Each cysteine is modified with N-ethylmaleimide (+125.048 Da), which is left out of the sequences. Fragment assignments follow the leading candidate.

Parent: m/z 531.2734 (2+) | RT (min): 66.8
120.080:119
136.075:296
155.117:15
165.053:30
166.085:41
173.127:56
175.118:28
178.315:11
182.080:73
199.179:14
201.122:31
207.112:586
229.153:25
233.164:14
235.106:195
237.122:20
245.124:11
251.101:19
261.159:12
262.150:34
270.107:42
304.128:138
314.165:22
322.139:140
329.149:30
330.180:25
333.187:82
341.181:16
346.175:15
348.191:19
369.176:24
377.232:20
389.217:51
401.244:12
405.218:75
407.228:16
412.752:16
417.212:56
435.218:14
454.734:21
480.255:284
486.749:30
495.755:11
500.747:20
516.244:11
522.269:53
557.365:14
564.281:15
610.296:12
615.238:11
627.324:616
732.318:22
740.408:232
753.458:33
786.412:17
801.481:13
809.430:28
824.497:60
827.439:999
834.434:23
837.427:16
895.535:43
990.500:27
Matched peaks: 175.12: y(1) +R | 262.15: y(2) +S | 333.19: y(3) +A | 480.26: y(4) +F | 627.32: y(5) +F | 314.17: y(5)^2 | 740.41: y(6) +L | 827.44: y(7) +S | 990.50: y(8) +Y | 495.76: y(8)^2 | 235.11: b(2) +AY | 322.14: b(3) +S | 435.22: b(4) +L | 245.12: y(2)-NH3 | 610.30: y(5)-NH3 | 809.43: y(7)-H2O | 405.22: y(7)-H2O^2 | 486.75: y(8)-H2O^2 | 304.13: b(3)-H2O | 417.21: b(4)-H2O | 564.28: b(5)-H2O | 207.11: a(2) | 407.23: a(4) | 522.27: precursor-H2O^2 | 173.13: internal SL-CO | 201.12: internal SL | 233.16: internal LF-CO | 251.10: internal YS | 261.16: internal LF | 330.18: internal SLF-H2O | 348.19: internal SLF | 120.08: immonium F | 136.08: immonium Y
Top hit: AYSLFFASR, 0.99
Formula: C51H72N12O13 | Calculated monoisotopic mass: 1060.5342 Da | Mass error: -1.8 ppm | Cleavages seen: 8 of 8 | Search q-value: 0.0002 | Neutral mass: 1060.532 Da

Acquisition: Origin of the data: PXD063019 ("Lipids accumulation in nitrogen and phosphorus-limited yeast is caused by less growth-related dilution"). Organisms in this study: Yarrowia lipolytica and Rhodotorula toruloides. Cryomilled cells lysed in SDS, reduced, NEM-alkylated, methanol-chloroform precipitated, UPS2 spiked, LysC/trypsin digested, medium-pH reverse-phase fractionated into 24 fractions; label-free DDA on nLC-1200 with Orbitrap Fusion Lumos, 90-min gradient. Experimental condition: strain: IFO0880; material: cells; method: label-free data-dependent acquisition, Orbitrap Fusion Lumos. The proteins underwent trypsin digestion. Precursor fragmentation: HCD.